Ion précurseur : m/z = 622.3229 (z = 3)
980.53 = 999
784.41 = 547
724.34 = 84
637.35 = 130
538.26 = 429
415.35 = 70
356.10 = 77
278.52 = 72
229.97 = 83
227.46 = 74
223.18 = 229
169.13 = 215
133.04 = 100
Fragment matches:
637.35,y4+
784.41,y5+
980.53,y7+
538.26,b6-NH3+
133.04,immonium C(cam)
Assignment: QLGANALGC(cam)PVFWYLR (weak)

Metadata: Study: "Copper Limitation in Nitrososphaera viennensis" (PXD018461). The analysed material came from Nitrososphaera viennensis EN76. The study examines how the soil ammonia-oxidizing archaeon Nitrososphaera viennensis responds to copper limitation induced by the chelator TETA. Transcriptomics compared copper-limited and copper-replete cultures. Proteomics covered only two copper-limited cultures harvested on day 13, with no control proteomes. Peptides were produced with trypsin as the protease. The instrument was Q Exactive Plus. Processing: isotope clusters collapsed and converted to charge 1; other peaks left as measured.